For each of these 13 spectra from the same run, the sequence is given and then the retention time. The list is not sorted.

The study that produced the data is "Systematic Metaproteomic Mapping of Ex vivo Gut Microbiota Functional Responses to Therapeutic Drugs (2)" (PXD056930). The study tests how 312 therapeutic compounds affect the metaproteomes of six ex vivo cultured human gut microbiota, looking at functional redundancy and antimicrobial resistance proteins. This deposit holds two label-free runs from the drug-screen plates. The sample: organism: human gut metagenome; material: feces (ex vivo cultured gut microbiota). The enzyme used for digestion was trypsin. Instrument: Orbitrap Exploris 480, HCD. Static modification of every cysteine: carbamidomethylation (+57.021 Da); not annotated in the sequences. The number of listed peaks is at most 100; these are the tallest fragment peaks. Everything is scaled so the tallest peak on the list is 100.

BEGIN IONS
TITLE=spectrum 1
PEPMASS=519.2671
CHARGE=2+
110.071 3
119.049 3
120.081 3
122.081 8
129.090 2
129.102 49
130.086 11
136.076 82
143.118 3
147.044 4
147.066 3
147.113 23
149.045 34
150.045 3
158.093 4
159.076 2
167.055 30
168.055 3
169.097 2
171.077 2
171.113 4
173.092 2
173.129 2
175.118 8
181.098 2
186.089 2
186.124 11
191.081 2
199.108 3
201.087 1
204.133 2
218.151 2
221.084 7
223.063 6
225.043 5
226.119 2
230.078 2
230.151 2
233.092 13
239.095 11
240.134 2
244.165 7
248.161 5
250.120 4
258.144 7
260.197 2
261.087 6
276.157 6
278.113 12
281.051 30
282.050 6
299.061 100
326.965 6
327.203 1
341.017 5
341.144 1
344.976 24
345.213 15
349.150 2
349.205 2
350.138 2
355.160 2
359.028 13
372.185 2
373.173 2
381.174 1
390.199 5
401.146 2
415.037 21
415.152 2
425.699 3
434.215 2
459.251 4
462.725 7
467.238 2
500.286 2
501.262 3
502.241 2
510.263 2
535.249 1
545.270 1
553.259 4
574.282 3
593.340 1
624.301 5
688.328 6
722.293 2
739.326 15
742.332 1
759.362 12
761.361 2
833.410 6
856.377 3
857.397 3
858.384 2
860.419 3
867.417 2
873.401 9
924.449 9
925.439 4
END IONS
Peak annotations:
  136.08 immonium Y
  129.10 y1-H2O
  147.11 y1
  739.33 y6
  130.09 y1-NH3
  873.40 b8-H2O
  924.45 y8
  462.73 y8^2+
  258.14 y2-H2O
  276.16 y2
  624.30 y5
  390.20 y3
  553.26 y4
  171.11 b2
  425.70 y7-NH3^2+
  199.11 b4-NH3^2+
  143.12 a2
  434.22 y7^2+
  867.42 y7
  510.26 precursor-H2O^2+
  722.29 y6-NH3
  373.17 y3-NH3
  372.19 y3-H2O
  350.14 internal DAY
  535.25 y4-H2O
Interpretation: LGKDAYNEK
P(correct): 99%
Probably co-isolated: YNANDNPTK, 2+, precursor 518.74. Ions: y2 248.16, b2 278.11, y3 345.21, b3 349.15, y5 574.28, y6 688.33, y7 759.36
RT: 7.6 min

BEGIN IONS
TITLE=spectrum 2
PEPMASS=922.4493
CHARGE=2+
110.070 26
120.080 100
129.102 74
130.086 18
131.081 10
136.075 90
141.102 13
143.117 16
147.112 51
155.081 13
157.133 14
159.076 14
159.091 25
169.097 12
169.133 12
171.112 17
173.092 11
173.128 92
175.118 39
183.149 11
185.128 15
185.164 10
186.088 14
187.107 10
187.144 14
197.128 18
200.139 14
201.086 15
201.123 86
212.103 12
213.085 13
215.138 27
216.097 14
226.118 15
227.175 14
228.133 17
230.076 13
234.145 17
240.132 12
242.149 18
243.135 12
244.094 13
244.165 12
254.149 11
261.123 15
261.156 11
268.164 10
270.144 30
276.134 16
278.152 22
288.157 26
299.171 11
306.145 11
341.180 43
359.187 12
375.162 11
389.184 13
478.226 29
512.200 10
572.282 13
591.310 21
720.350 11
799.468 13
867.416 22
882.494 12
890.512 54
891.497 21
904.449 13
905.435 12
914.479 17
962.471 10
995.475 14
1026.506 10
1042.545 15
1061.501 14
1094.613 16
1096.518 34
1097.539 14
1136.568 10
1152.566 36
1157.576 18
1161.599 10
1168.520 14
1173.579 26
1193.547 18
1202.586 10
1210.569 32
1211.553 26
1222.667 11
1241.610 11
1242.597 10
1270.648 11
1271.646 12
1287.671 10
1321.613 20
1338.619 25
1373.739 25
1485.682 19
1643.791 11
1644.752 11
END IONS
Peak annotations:
  120.08 immonium F
  173.13 a2
  201.12 b2
  129.10 y1-H2O
  147.11 y1
  341.18 b4-H2O
  1096.52 y9
  1210.57 y10
  270.14 b3-H2O
  478.23 y4
  288.16 b3
  1338.62 y11
  278.15 y2
  867.42 y7
  591.31 y5
  1321.61 y11-NH3
  1485.68 y12
  1193.55 y10-NH3
  130.09 y1-NH3
  261.12 y2-NH3
  995.48 y8
  389.18 y3-H2O
  359.19 b4
  720.35 y6
  1643.79 y14
Interpretation: SISAFQNTQFELAEMK
P(correct): 99%
RT: 43.2 min

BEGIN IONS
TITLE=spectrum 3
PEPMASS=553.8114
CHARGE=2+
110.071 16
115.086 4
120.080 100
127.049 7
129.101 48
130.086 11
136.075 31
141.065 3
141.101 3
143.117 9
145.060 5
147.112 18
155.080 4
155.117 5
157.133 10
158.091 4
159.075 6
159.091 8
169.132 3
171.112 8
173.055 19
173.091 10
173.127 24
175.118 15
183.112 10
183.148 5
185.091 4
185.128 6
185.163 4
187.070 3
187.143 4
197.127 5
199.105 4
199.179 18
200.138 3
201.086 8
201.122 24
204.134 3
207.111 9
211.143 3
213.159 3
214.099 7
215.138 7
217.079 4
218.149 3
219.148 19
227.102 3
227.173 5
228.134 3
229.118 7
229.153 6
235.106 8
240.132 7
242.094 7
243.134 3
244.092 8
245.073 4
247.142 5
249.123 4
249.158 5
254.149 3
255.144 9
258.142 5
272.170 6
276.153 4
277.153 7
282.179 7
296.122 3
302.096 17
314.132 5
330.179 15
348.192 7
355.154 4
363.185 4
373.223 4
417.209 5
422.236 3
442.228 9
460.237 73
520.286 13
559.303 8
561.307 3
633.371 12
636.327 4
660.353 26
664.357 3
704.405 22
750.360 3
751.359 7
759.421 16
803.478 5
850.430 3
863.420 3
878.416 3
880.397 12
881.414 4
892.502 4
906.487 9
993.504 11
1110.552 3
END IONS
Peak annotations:
  120.08 immonium F
  460.24 y4
  129.10 y1-H2O
  660.35 y6
  201.12 b2
  173.13 a2
  147.11 y1
  759.42 y7
  330.18 b3-H2O
  130.09 y1-NH3
  183.11 b2-H2O
  906.49 y8
  442.23 y4-H2O
  559.30 y5
  348.19 b3
  314.13 internal PSE
  258.14 y2-H2O
  276.15 y2
  363.19 y3
  296.12 internal PSE-H2O
Interpretation: LSFVTVPSEK
P(correct): 99%
RT: 31.4 min

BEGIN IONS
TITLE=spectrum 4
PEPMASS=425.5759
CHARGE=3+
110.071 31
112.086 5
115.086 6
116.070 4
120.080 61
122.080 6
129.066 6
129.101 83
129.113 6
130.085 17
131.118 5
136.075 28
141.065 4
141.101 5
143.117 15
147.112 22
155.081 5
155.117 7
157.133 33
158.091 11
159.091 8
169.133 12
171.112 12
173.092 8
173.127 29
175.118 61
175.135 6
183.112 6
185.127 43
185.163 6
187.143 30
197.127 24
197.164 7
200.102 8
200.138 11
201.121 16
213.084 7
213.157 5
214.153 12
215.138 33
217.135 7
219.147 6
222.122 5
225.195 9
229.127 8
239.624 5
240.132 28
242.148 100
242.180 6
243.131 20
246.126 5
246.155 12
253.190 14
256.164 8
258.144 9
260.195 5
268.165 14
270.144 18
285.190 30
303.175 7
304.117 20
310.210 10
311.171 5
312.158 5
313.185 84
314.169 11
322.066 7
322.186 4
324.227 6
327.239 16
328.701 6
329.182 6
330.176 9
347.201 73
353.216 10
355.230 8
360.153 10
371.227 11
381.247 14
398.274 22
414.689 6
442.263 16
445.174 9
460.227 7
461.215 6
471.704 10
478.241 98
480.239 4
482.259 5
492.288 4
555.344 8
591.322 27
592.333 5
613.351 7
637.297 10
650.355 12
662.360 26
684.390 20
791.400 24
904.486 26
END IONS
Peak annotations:
  478.24 y4
  347.20 y3
  175.12 y1
  215.14 a2
  591.32 y5
  904.49 y8
  662.36 y6
  791.40 y7
  684.39 b6
  243.13 b2
  442.26 internal KLEA
  246.16 y2
  314.17 internal LEA
  158.09 y1-NH3
  371.23 b3
  353.22 b3-H2O
  330.18 y3-NH3
  229.13 y2-NH3
  613.35 b5
  460.23 y4-H2O
  129.11 immonium R
  461.22 y4-NH3
  112.09 immonium R-NH3
  239.62 y4^2+
Interpretation: IEKLEALMTAR
P(correct): 99%
RT: 32.3 min

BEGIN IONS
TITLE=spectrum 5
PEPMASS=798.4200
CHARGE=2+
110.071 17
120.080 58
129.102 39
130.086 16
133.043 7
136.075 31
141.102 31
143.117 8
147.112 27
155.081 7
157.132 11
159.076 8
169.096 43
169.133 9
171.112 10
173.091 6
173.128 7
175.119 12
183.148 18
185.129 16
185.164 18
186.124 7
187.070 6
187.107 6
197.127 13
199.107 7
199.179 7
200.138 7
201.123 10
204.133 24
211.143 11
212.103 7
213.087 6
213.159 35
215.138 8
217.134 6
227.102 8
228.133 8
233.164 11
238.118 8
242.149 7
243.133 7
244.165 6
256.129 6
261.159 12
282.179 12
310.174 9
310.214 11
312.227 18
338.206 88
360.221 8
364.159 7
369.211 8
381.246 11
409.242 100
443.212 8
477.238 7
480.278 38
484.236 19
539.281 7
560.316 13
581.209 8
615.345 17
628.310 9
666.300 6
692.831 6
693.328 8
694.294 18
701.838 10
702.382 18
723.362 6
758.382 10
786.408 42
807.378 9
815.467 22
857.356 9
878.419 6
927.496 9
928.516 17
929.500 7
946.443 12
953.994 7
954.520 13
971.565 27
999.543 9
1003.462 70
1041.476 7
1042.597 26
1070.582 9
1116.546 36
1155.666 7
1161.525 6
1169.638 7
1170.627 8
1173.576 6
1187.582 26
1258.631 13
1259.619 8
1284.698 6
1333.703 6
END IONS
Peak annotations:
  409.24 b4
  338.21 b3
  1003.46 y8
  786.41 y6
  129.10 y1-H2O
  480.28 b5
  1116.55 y9
  136.08 immonium Y
  147.11 y1
  1187.58 y10
  110.07 immonium H
  130.09 y1-NH3
  560.32 y4
  197.13 a2
  946.44 y7
  381.25 a4
  310.21 a3
  310.17 y2
  242.15 internal ALG
  133.04 immonium C(cam)
  364.16 internal PEH
  1173.58 b11
Interpretation: [-17.0265]-QLLAALGCPEHLYK
P(correct): 99%
RT: 48.9 min

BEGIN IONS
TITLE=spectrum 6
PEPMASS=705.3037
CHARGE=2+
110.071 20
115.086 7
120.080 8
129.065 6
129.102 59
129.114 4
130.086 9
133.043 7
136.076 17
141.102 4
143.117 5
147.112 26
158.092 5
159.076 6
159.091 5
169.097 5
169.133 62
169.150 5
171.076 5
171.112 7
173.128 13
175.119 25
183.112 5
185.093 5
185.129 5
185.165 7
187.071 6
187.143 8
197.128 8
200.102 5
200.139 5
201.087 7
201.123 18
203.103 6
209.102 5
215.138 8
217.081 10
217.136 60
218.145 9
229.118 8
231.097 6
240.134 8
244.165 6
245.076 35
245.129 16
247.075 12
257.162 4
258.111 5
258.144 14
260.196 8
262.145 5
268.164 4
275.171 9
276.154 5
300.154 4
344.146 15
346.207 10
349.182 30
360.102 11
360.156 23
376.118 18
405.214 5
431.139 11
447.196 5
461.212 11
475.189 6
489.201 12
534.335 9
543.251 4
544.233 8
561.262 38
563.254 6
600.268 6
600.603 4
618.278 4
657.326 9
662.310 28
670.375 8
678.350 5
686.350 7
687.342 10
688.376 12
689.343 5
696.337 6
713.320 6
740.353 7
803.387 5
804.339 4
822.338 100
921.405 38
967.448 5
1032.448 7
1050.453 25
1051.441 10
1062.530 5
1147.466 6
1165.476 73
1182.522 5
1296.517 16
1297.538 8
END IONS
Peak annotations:
  822.34 y7
  1165.48 y10
  217.14 a2
  921.41 y8
  561.26 y5
  245.08 internal DE
  349.18 y3
  662.31 y6
  175.12 y1
  1050.45 y9
  360.16 b3
  376.12 internal MDE
  201.12 internal EV-CO
  245.13 b2
  1296.52 y11
  344.15 internal DEV
  247.08 internal MD
  489.20 b4
  461.21 y8^2+
  217.08 internal DE-CO
  229.12 internal EV
  544.23 y5-NH3
  133.04 immonium C(cam)
  1032.45 y9-H2O
  1147.47 y10-H2O
  158.09 y1-NH3
  804.34 y7-H2O
  129.11 immonium R
  543.25 y5-H2O
Interpretation: LMDEVCTPDSSR
P(correct): 99%
RT: 20.9 min

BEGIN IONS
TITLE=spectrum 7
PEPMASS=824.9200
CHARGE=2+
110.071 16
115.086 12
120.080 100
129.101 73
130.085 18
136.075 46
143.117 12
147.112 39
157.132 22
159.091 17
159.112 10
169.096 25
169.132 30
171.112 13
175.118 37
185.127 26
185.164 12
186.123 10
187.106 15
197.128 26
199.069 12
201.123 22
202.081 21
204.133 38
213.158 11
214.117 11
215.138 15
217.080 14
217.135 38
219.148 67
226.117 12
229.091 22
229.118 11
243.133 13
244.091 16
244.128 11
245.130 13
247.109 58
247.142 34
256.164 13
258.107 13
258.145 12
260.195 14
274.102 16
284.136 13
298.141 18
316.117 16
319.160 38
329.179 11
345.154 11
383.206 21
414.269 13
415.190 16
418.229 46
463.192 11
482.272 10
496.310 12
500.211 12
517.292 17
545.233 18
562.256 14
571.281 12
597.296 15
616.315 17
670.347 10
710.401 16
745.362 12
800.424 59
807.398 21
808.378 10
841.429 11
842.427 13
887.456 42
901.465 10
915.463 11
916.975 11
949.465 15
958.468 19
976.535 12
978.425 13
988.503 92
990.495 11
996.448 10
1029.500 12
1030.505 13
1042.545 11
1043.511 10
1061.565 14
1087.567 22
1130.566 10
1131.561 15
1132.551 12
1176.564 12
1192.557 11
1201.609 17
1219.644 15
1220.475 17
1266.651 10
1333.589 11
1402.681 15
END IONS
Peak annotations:
  120.08 immonium F
  988.50 y9
  129.10 y1-H2O
  219.15 a2
  800.42 y7
  418.23 y4
  887.46 y8
  147.11 y1
  319.16 y3
  204.13 y2
  247.14 b2
  1087.57 y10
  383.21 internal PWV
  130.09 y1-NH3
  545.23 b5-NH3
  159.09 immonium W
  517.29 y5
  1201.61 y11
  415.19 internal SNNV
  597.30 internal PWVVD
  1402.68 y13
  187.11 y2-NH3
  562.26 b5
  1132.55 b10
  463.19 internal FSNN
  186.12 y2-H2O
  482.27 internal PWVV
Interpretation: VFSNNVTSPWVVDGK
P(correct): 99%
RT: 36.7 min

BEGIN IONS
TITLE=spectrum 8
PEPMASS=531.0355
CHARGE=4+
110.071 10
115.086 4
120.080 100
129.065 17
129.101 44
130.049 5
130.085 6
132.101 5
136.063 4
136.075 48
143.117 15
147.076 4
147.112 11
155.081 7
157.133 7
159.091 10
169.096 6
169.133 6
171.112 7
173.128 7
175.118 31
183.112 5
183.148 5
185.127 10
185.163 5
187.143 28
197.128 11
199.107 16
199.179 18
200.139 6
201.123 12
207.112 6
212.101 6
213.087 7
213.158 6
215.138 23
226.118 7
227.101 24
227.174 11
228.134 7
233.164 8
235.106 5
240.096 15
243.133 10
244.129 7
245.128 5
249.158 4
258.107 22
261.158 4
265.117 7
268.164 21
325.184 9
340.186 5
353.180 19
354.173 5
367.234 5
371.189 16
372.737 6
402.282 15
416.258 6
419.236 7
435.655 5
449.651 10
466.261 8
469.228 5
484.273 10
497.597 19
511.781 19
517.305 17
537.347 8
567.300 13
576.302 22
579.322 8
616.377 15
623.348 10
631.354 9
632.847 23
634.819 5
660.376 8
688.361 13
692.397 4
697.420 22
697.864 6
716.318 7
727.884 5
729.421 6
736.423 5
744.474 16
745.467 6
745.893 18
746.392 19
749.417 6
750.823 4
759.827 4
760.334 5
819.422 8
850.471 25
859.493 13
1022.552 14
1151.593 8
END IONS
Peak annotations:
  120.08 immonium F
  136.08 immonium Y
  175.12 y1
  227.10 internal PE
  215.14 internal EI-CO
  632.85 y10^2+
  258.11 b2
  576.30 y9^2+
  497.60 y12^3+
  353.18 b3-H2O
  746.39 y12^2+ isotope
  511.78 y8^2+
  199.18 internal II-CO
  745.89 y12^2+
  517.31 y4
  199.11 internal PE-CO
  371.19 b3
  744.47 y6
  240.10 b2-H2O
  402.28 y3
  616.38 y5
  1022.55 y8
  688.36 y11-H2O^2+
  567.30 y9-H2O^2+
  859.49 y7
  227.17 internal II
  243.13 internal EI
  484.27 b4
  1151.59 y9
  233.16 internal IF-CO
  819.42 y13^2+
  466.26 b4-H2O
  244.13 internal DK
  372.74 y6^2+
  469.23 internal PEIE
  340.19 internal PEI
  245.13 internal FP
  261.16 internal IF
Interpretation: EQIIFPEIEYDKVDKVR
P(correct): 99%
RT: 39.2 min

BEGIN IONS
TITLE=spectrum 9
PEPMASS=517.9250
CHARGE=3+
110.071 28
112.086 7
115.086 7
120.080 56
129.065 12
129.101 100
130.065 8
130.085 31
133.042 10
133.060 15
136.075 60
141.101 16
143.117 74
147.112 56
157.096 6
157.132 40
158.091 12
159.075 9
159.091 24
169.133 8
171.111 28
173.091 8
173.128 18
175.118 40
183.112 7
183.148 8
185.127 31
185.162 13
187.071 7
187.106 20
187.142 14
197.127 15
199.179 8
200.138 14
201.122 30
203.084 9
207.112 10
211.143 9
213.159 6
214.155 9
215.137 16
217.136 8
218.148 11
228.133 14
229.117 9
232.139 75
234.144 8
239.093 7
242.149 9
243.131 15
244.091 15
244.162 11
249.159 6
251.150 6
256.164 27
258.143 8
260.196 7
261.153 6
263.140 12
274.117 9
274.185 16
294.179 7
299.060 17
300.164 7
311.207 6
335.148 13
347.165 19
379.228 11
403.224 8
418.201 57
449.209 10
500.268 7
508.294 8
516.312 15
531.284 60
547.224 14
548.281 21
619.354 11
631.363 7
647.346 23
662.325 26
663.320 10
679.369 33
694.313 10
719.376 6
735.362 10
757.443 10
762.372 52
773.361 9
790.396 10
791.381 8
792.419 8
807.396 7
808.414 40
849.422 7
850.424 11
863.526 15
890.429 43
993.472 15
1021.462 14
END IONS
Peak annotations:
  232.14 y2
  136.08 immonium Y
  531.28 y5
  418.20 y4
  762.37 b6
  890.43 b7
  175.12 y1
  662.33 y6
  647.35 b5
  548.28 b4
  347.17 y3
  993.47 a8
  244.09 internal ADG
  1021.46 b8
  158.09 y1-NH3
  619.35 a5
  449.21 b3
  773.36 y7-NH3
  112.09 immonium R-NH3
Interpretation: YREVVDQMLADGR
P(correct): 99%
RT: 29.7 min

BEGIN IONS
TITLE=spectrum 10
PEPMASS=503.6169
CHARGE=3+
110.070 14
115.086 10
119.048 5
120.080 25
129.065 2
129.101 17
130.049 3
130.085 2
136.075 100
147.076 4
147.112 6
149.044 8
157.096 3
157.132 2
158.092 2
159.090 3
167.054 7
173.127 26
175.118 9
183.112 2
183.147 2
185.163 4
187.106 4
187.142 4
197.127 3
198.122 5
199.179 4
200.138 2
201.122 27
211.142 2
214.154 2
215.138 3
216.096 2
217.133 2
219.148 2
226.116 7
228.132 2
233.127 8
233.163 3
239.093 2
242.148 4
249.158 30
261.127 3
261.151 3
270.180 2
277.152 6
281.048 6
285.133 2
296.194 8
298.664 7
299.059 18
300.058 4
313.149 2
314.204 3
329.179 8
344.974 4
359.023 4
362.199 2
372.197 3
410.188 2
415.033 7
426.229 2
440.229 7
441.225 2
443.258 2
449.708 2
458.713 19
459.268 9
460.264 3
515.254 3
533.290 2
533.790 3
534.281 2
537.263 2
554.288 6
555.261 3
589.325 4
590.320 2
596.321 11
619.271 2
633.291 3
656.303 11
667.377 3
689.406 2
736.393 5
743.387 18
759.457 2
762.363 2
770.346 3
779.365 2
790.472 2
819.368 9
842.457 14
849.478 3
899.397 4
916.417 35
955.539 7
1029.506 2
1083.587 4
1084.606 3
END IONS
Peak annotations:
  120.08 immonium F
  743.39 y6
  110.07 immonium H
  842.46 y7
  596.32 y5
  175.12 y1
  459.27 y4
  329.18 internal QSL
  226.12 b2
  955.54 y8
  298.66 y5^2+
  554.29 b5
  198.12 a2
  1083.59 y9
  667.38 b6
  533.79 y9-NH3^2+
  372.20 y6^2+
  537.26 b5-NH3
  313.15 b3
  426.23 b4
  158.09 y1-NH3
Interpretation: PQSLQIVFHGINR
P(correct): 99%
Probably co-isolated: YLSLLPYTDRHQ, 3+, precursor 502.60. Ions: y1 147.08, b2 277.15, y3 440.23, y4 555.26, y5 656.30, y6 819.37, y7 916.42, y8 1029.51
RT: 36.1 min

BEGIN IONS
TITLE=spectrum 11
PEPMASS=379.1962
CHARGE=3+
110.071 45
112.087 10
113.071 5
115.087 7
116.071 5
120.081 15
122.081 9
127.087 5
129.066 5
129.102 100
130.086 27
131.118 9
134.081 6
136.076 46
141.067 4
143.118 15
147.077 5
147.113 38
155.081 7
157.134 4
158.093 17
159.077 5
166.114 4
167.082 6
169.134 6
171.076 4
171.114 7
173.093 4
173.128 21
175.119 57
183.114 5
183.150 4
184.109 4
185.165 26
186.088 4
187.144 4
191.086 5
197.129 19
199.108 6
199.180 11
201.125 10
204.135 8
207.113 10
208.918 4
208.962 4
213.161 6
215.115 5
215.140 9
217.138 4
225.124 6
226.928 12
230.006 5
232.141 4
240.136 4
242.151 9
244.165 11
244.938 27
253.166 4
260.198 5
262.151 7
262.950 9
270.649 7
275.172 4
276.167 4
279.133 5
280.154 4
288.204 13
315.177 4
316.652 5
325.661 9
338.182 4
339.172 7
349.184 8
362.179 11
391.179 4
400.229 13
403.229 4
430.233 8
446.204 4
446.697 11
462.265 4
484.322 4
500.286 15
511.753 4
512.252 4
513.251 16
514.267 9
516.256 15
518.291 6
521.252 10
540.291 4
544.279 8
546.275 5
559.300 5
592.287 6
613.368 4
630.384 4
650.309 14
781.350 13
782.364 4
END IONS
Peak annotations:
  175.12 y1
  110.07 immonium H
  158.09 y1-NH3
  513.25 y4
  650.31 y5
  781.35 y6
  199.18 a2
  446.70 y7-NH3^2+
  112.09 immonium R-NH3
  325.66 y5^2+
  316.65 y5-H2O^2+
  512.25 y8^2+ isotope
  391.18 y6^2+
  511.75 y8^2+
  446.20 y7-H2O^2+
Interpretation: ILQMHSNHR
P(correct): 98%
RT: 8.7 min

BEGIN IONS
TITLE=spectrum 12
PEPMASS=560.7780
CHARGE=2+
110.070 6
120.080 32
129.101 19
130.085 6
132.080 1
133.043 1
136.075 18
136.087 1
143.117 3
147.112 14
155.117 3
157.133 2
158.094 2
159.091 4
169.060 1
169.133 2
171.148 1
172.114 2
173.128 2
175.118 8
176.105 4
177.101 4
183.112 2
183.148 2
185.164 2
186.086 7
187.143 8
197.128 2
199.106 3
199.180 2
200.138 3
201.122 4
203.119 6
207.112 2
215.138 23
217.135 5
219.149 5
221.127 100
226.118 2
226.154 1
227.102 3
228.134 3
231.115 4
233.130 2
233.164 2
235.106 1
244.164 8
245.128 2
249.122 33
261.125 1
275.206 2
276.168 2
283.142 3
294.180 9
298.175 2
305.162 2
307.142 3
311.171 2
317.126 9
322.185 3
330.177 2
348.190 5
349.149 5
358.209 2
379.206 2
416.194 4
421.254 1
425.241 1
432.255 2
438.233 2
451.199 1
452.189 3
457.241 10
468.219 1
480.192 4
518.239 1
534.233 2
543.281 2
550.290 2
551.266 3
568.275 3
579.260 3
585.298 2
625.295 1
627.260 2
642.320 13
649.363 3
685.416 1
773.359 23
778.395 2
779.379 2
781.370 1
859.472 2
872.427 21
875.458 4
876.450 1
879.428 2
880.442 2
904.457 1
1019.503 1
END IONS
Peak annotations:
  221.13 a2
  249.12 b2
  120.08 immonium F
  773.36 y6
  872.43 y7
  129.10 y1-H2O
  136.08 immonium Y
  147.11 y1
  642.32 y5
  457.24 y3
  317.13 internal MGQ
  294.18 y2
  186.09 internal GQ
  130.09 y1-NH3
  349.15 internal GQY
  348.19 b3
  416.19 internal VMGQ
  480.19 internal MGQY
  231.12 b2-H2O
  568.28 y4-NH3
  276.17 y2-H2O
  585.30 y4
  330.18 b3-H2O
  1019.50 y8
  518.24 b5-H2O
  625.30 y5-NH3
Interpretation: TFVMGQYFK
P(correct): 99%
RT: 38.8 min

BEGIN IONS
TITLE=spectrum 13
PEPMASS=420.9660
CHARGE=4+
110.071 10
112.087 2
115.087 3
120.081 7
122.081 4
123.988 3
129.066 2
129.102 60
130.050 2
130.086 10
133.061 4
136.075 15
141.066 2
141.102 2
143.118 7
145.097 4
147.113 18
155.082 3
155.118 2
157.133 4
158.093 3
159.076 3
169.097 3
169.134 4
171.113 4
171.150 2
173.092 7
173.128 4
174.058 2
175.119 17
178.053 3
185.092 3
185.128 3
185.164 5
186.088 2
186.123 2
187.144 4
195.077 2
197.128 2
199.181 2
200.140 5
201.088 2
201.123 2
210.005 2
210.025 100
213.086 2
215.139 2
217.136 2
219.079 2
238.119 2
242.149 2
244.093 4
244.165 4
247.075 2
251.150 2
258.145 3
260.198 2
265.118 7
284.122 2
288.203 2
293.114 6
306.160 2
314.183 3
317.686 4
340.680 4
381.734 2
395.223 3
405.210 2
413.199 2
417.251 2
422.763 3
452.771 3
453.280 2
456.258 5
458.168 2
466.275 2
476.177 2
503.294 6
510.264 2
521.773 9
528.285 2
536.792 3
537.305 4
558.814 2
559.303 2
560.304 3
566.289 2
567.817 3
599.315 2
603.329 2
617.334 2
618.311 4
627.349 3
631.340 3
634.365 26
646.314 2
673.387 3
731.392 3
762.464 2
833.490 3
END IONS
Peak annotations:
  634.37 y5
  175.12 y1
  136.08 immonium Y
  503.29 y9^2+
  317.69 y5^2+
  537.31 y4
  158.09 y1-NH3
  567.82 y10^2+
  833.49 y7
  452.77 y8^2+
  247.08 b2
  762.46 y6
  603.33 y11^2+
  559.30 y10-NH3^2+
  417.25 y7^2+
  112.09 immonium R-NH3
  381.73 y6^2+
  458.17 b4-H2O
  617.33 y5-NH3
  219.08 a2
  558.81 y10-H2O^2+
  476.18 b4
  466.28 y3
Interpretation: MDQTAETAAKPAYKR
P(correct): 99%
RT: 11.8 min